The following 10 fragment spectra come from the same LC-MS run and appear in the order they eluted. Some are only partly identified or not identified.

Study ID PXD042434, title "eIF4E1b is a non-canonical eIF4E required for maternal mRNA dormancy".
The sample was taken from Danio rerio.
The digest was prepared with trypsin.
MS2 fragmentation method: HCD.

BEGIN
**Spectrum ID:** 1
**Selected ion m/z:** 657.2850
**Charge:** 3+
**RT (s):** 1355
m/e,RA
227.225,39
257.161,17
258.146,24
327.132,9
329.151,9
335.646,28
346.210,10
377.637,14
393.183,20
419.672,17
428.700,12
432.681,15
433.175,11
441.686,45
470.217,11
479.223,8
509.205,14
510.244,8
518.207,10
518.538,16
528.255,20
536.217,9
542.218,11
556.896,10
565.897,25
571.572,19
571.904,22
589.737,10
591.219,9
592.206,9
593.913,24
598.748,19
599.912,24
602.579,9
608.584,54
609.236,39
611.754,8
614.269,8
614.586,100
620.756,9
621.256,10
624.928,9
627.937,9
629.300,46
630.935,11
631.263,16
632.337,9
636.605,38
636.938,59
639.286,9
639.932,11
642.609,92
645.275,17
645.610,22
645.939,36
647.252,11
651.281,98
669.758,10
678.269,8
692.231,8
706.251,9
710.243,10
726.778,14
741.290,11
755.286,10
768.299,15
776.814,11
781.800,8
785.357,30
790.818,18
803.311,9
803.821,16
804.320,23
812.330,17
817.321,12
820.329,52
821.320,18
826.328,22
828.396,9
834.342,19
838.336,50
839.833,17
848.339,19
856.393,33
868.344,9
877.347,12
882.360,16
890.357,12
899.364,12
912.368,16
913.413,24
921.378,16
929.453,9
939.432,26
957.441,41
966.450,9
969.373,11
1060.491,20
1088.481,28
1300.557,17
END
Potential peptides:
1) ERNQEQATMPDNTAAQK with a calcium ion in place of two protons (+37.947 Da); the site is not settled	high
Protein match: Myosin-11a isoform X1 (myh11a, A0A8M9QFE6)
Labelled peaks: y3+ (346.210) | y6+ (632.337) | y8+ (882.360) | y8++ (441.686) | y16+++ (614.269) | b4+ (528.255) | b5++ (329.151) | b6+ (785.357) | b6++ (393.183) | b7+ (856.393) | b7++ (428.700) | b8+ (957.441) | b8++ (479.223) | b9+ (1088.481) | b11++ (669.758) | b12++ (726.778) | b15++ (848.339) | b16++ (912.368) | y2-H2O+ (257.161) | y2-NH3+ (258.146) | y8-H2O++ (432.681) | y8-NH3++ (433.175) | y15-NH3++ (834.342) | b4-H2O+ (510.244) | b5-H2O+ (639.286) | b8-H2O+ (939.432) | b8-H2O++ (470.217) | b13-H2O++ (768.299) | b14-H2O++ (803.821) | b15-NH3++ (839.833) | a7+ (828.396) | a9+ (1060.491) | precursor-H2O+++ (651.281) | b14-H2O++ isotope (804.320)

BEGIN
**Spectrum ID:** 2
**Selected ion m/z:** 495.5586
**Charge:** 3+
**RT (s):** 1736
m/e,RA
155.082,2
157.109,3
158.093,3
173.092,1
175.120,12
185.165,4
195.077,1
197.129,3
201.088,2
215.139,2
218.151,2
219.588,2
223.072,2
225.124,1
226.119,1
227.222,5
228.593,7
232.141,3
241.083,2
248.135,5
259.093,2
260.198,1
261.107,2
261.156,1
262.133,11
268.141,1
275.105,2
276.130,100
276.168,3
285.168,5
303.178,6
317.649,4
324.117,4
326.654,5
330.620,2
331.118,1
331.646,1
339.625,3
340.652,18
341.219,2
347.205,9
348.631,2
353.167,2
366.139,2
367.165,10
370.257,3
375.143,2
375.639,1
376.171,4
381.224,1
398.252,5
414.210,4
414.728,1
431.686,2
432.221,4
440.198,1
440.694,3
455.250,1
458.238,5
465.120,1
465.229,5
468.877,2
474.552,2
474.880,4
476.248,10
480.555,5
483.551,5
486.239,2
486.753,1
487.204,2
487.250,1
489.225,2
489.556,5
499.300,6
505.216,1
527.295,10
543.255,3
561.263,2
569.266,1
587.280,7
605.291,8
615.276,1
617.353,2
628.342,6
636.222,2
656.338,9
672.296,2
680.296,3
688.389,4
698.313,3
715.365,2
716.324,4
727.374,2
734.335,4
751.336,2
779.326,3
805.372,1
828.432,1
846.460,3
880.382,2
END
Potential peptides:
1) RQLEEAEEEATR plus an aluminium ion in place of three protons (+23.958 Da), site not determined	high
Protein match: Myosin-10 isoform X1 (myh10, A0A8M3BA62)
Labelled peaks: y1+ (175.120) | y2+ (276.168) | y3+ (347.205) | y4+ (476.248) | y5+ (605.291) | y6+ (734.335) | y7+ (805.372) | b2+ (285.168) | b3+ (398.252) | b4++ (276.130) | b5+ (680.296) | b5++ (340.652) | b6+ (751.336) | b6++ (376.171) | b7+ (880.382) | b7++ (440.694) | b8++ (505.216) | y1-H2O+ (157.109) | y1-NH3+ (158.093) | y4-H2O+ (458.238) | y5-H2O+ (587.280) | y6-H2O+ (716.324) | b2-NH3+ (268.141) | b3-NH3+ (381.224) | b5-H2O++ (331.646) | b6-H2O++ (367.165) | b7-H2O++ (431.686) | a3+ (370.257) | precursor-H2O+++ (489.556) | int(AT-H2O) (155.082) | int(AT) (173.092) | int(EA) (201.088) | int(EE-H2O) (241.083) | int(EE) (259.093)

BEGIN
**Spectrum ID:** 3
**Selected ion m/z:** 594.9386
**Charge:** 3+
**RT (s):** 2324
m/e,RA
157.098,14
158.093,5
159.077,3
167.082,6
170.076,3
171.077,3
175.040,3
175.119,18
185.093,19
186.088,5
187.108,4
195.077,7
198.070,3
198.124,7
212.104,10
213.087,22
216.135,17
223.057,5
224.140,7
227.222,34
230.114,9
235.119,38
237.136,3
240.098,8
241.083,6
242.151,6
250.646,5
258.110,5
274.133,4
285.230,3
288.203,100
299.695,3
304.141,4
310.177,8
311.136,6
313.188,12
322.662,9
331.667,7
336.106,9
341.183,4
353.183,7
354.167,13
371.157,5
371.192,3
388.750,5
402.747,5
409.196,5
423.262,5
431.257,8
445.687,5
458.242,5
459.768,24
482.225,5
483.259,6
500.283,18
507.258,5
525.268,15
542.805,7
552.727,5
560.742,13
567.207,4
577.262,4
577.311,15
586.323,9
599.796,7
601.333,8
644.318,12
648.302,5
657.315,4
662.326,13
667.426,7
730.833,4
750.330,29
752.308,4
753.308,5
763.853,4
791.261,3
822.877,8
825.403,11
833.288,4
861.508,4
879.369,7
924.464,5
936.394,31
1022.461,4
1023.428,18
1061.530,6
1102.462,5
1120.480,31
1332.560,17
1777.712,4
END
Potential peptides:
1) HPSKPDPSGEC[+45.9877]TPDLR via the M+1 peak	high
Protein match: Histone-binding protein RBBP4 (rbbp4, Q6P3H7)
Labelled peaks: y1+ (175.119) | y2+ (288.203) | y4+ (500.283) | y4++ (250.646) | y5+ (601.333) | y6+ (750.330) | y7+ (879.369) | y8+ (936.394) | y9+ (1023.428) | y10+ (1120.480) | y10++ (560.742) | y12+ (1332.560) | y13++ (730.833) | y15++ (822.877) | b2+ (235.119) | b6+ (662.326) | b6++ (331.667) | y1-NH3+ (158.093) | y4-NH3+ (483.259) | y10-H2O+ (1102.462) | b3-H2O+ (304.141) | b6-H2O+ (644.318) | b6-H2O++ (322.662) | b7-H2O++ (371.192) | int(PS-CO) (157.098) | int(PS-H2O) (167.082) | int(PS) (185.093) | int(SK-H2O) (198.124) | int(PD) (213.087) | int(SK) (216.135) | int(PSK) (313.188) | int(KPD) (341.183) | int(PSGE) (371.157) | int(PSKPD) (525.268)

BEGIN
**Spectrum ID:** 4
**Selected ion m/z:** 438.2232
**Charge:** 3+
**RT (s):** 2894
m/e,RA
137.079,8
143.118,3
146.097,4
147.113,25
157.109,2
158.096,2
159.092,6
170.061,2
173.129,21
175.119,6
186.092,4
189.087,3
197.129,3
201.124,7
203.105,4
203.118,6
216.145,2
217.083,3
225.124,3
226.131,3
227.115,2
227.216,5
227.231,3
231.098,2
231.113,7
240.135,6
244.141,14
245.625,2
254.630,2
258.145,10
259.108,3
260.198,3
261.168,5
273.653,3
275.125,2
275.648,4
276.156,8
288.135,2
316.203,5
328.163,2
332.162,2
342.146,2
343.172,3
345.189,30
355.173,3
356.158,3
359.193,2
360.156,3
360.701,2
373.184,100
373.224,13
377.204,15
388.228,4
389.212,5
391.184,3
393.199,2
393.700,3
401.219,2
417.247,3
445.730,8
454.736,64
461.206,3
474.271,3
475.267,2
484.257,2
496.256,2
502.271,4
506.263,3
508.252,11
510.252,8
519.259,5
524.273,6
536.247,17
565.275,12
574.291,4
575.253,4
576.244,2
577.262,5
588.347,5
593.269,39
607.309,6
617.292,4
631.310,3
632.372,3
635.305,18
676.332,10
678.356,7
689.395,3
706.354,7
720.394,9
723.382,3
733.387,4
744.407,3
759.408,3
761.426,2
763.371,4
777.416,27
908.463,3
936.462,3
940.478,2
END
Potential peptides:
1) RSEYGLT[Dehydrated]FTEK	high
Modifications: dehydration on T7
Precursor mass error: +1.4 ppm
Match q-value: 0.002
Protein match: Non-selective voltage-gated ion channel VDAC2 (vdac2, Q8AWD0)
Order taken from the database: R1-S2
Labelled peaks: y1+ (147.113) | y2+ (276.156) | y3+ (377.204) | y4+ (524.273) | y5+ (607.309) | y6+ (720.394) | y6++ (360.701) | y7+ (777.416) | y7++ (389.212) | y8+ (940.478) | b2+ (244.141) | b3+ (373.184) | b4+ (536.247) | b5+ (593.269) | b6+ (706.354) | b8+ (936.462) | b9++ (519.259) | y2-H2O+ (258.145) | y3-H2O+ (359.193) | y4-H2O+ (506.263) | y7-H2O+ (759.408) | b2-H2O+ (226.131) | b2-NH3+ (227.115) | b3-H2O+ (355.173) | b3-NH3+ (356.158) | b5-H2O+ (575.253) | b5-NH3+ (576.244) | b5-H2O++ (288.135) | b9-H2O++ (510.252) | a2+ (216.145) | a3+ (345.189) | a4+ (508.252) | a5+ (565.275) | a6+ (678.356) | a8+ (908.463) | int(SE-CO) (189.087) | int(LT[Dehydrated]) (197.129) | int(TE-CO) (203.105) | int(T[Dehydrated]F-CO) (203.118) | int(SE) (217.083) | int(TE) (231.098) | int(T[Dehydrated]F) (231.113) | int(T[Dehydrated]FT) (332.162) | int(GLT[Dehydrated]F) (401.219) | int(T[Dehydrated]FTE) (461.206)

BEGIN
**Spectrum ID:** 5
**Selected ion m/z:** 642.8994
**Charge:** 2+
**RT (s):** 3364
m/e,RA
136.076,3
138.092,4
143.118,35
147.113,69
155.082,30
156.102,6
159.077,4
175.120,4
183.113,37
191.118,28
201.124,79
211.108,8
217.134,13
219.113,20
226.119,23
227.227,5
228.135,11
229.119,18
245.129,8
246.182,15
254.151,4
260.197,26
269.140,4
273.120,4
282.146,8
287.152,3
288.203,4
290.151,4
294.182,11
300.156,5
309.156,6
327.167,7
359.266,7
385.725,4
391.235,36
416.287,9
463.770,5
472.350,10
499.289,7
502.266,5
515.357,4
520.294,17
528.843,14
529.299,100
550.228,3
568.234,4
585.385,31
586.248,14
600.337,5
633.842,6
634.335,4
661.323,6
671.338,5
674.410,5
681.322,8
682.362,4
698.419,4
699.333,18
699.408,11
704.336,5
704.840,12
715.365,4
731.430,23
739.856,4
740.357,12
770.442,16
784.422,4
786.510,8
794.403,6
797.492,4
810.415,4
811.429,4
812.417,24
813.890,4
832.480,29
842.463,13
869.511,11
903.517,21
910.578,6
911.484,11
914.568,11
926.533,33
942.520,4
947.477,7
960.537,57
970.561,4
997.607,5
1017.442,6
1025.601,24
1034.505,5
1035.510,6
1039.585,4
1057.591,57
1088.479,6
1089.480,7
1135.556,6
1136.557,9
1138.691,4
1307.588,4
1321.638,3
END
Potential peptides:
1) DLK[Methyl]QTVAVGVIK	high
Modifications: methylation on K3
Precursor mass error: +2.3 ppm
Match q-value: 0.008
Protein match: Elongation factor 1-alpha (eef1a1l3, Q7ZWA1)
Order taken from the database: none
Labelled peaks: y1+ (147.113) | y2+ (260.197) | y3+ (359.266) | y4+ (416.287) | y5+ (515.357) | y8+ (786.510) | y9+ (914.568) | y10++ (528.843) | y11++ (585.385) | b2+ (229.119) | b4+ (499.289) | b5+ (600.337) | b6+ (699.408) | b7+ (770.442) | b7++ (385.725) | b8+ (869.511) | b9+ (926.533) | b9++ (463.770) | b10+ (1025.601) | b11+ (1138.691) | b2-H2O+ (211.108) | a2+ (201.124) | a10+ (997.607) | int(AVG) (228.135)

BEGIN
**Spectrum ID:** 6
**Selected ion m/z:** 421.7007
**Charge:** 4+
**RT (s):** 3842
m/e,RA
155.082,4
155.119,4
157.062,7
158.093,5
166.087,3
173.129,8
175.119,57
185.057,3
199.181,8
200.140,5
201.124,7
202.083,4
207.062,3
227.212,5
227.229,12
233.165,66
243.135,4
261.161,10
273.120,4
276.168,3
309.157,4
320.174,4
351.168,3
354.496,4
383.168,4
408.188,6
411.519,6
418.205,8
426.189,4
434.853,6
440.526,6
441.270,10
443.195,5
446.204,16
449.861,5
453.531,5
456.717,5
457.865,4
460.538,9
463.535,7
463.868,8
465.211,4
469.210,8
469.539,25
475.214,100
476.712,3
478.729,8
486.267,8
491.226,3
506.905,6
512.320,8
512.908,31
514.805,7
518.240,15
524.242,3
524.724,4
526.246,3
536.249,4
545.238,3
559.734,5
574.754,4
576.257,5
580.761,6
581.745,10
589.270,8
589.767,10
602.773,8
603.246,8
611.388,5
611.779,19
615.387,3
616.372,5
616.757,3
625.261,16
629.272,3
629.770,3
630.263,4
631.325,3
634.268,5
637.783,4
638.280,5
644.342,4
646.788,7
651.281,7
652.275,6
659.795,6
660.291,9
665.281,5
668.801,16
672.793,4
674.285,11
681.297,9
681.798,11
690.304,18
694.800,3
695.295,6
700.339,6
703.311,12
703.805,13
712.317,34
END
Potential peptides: no peptide assigned

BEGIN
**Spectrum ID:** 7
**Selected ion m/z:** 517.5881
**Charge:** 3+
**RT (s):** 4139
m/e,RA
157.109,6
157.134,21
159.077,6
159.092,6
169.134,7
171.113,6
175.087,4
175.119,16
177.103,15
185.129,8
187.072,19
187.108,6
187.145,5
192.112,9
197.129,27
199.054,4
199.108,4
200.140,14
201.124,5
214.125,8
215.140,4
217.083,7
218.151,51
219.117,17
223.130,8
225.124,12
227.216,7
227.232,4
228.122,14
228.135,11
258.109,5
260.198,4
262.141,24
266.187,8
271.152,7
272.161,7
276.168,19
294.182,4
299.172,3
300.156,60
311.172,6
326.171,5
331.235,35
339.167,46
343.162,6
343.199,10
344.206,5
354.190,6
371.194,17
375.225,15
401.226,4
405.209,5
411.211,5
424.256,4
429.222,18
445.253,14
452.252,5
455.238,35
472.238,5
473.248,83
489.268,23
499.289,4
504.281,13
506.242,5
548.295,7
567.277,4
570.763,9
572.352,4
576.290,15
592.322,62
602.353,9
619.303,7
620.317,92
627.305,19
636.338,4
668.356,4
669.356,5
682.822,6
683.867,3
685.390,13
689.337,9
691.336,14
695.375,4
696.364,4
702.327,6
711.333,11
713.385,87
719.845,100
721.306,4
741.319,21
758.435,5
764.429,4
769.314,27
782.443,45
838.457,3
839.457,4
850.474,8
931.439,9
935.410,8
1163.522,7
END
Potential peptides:
1) RNTTFC[+45.9877]PT[-18.0106]INLDK	low
Labelled peaks: y2+ (262.141) | y3+ (375.225) | y4+ (489.268) | y5+ (602.353) | y6+ (685.390) | y6++ (343.199) | y7+ (782.443) | y8+ (931.439) | b2+ (271.152) | b4+ (473.248) | b5+ (620.317) | b6+ (769.314) | y4-NH3+ (472.238) | y7-H2O+ (764.429) | b3-H2O+ (354.190) | b4-H2O+ (455.238) | b4-H2O++ (228.122) | a3+ (344.206) | a4+ (445.253) | a5+ (592.322) | a6+ (741.319) | int(PT[-18.0106]I) (294.182) | int(T[-18.0106]IN) (311.172) | int(NLD) (343.162) | int(T[-18.0106]INL) (424.256) | int(PT[-18.0106]INLD) (636.338)

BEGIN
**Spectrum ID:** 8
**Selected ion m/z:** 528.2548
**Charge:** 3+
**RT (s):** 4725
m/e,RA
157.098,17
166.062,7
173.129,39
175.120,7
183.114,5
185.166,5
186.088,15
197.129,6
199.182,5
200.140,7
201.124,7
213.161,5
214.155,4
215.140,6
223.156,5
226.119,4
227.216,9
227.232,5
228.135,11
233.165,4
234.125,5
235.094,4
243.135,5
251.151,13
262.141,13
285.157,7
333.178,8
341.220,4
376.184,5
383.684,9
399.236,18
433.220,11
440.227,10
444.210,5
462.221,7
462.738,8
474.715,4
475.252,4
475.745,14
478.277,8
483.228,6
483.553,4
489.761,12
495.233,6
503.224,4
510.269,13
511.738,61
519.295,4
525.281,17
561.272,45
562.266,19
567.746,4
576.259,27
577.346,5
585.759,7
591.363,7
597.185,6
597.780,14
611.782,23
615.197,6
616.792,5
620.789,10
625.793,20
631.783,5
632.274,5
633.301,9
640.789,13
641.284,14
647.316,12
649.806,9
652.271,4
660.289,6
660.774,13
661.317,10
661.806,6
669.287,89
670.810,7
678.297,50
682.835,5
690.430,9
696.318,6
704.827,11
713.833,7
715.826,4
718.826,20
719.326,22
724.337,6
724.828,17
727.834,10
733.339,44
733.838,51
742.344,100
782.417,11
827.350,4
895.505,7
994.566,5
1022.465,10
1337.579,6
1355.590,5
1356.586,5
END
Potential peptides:
1) VGQVQMIVLDEADK + a calcium ion in place of two protons (+37.947 Da) (site open)	high
Protein match: Probable ATP-dependent RNA helicase DDX6 (ddx6, A0AC58HUN9)
Labelled peaks: y2+ (262.141) | y3+ (333.178) | y4+ (462.221) | y5+ (615.197) | y7+ (827.350) | y11++ (649.806) | y12++ (713.833) | y13++ (742.344) | y13+++ (495.233) | b2+ (157.098) | b3+ (285.157) | y4-H2O+ (444.210) | y5-H2O+ (597.185) | y12-H2O++ (704.827) | y13-H2O++ (733.339) | y13-NH3++ (733.838)

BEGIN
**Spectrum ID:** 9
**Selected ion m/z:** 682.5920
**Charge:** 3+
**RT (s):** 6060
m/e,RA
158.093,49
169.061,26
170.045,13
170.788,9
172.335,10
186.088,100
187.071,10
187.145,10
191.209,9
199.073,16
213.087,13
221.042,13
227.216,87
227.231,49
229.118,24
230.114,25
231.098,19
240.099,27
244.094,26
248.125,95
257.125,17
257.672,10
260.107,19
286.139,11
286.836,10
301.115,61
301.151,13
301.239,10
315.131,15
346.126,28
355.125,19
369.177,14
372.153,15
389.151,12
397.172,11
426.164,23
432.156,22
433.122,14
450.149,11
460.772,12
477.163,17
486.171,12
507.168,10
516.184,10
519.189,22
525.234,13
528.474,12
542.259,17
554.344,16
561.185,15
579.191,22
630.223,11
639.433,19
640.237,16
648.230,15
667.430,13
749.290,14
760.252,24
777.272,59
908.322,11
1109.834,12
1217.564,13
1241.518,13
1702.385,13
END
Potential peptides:
1) NADMSEEMQQDAVEC[+45.9877]ATQ	high
Protein match: Dynein light chain (dynll1, Q6PBH4)
Labelled peaks: y2+ (248.125) | b2+ (186.088) | b3+ (301.115) | b4+ (432.156) | b5+ (519.189) | b6+ (648.230) | b7+ (777.272) | b8+ (908.322) | y2-H2O+ (230.114) | y2-NH3+ (231.098) | y3-H2O+ (301.151) | y4-H2O+ (450.149) | y5-H2O+ (579.191) | b2-NH3+ (169.061) | b6-H2O+ (630.223) | b7-NH3+ (760.252) | a2+ (158.093) | int(AD) (187.071) | int(C[+45.9877]A) (221.042) | int(VE) (229.118) | int(QD) (244.094) | int(QQ) (257.125) | int(MQ) (260.107) | int(DAV) (286.139) | int(QDA) (315.131) | int(SEE) (346.126) | int(QQD) (372.153) | int(EMQ) (389.151) | int(MSEE) (477.163)

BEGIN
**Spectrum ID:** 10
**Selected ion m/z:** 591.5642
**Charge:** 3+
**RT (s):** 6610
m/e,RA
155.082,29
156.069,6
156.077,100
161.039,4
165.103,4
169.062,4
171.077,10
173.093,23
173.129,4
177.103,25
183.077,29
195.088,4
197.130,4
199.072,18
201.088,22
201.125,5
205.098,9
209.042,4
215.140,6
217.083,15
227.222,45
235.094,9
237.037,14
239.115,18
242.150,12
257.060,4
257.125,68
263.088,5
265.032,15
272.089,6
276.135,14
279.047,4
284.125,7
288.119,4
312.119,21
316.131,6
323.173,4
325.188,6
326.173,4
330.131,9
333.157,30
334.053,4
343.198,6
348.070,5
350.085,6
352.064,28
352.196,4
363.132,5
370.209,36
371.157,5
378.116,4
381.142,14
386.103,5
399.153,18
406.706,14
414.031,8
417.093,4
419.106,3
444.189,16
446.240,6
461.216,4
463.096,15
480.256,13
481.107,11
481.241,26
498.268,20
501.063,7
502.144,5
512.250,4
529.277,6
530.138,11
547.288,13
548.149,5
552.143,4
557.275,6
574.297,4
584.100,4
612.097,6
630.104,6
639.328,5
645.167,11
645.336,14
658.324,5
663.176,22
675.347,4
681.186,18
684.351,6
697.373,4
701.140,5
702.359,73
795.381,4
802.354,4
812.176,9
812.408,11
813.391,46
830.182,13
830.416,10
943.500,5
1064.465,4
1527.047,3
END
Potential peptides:
1) EAESC[+45.9877]DC[+45.9877]LQGFQLTH	high
Labelled peaks: y1+ (156.077) | y2+ (257.125) | y3+ (370.209) | y4+ (498.268) | y5+ (645.336) | y5++ (323.173) | y6+ (702.359) | y7+ (830.416) | y8+ (943.500) | b2+ (201.088) | b3+ (330.131) | b6+ (681.186) | b7+ (830.182) | y2-H2O+ (239.115) | y3-H2O+ (352.196) | y4-H2O+ (480.256) | y4-NH3+ (481.241) | y6-H2O+ (684.351) | y7-H2O+ (812.408) | y7-NH3+ (813.391) | y7-H2O++ (406.706) | b2-H2O+ (183.077) | b3-H2O+ (312.119) | b4-H2O+ (399.153) | b5-H2O+ (548.149) | b6-H2O+ (663.176) | b7-H2O+ (812.176) | a2+ (173.093) | int(GF-CO) (177.103) | int(LT-H2O) (197.130) | int(ES-H2O) (199.072) | int(GF) (205.098) | int(SC[+45.9877]-CO) (209.042) | int(LT) (215.140) | int(ES) (217.083) | int(C[+45.9877]L-CO) (235.094) | int(SC[+45.9877]) (237.037) | int(LQ) (242.150) | int(C[+45.9877]L) (263.088) | int(C[+45.9877]D) (265.032) | int(FQ) (276.135) | int(AES) (288.119) | int(QLT-H2O) (325.188) | int(QGF) (333.157) | int(SC[+45.9877]D-H2O) (334.053) | int(QLT) (343.198) | int(SC[+45.9877]D) (352.064) | int(DC[+45.9877]L) (378.116) | int(C[+45.9877]DC[+45.9877]) (414.031) | int(LQGF) (446.240) | int(QGFQ) (461.216) | int(ESC[+45.9877]D) (481.107) | int(SC[+45.9877]DC[+45.9877]) (501.063)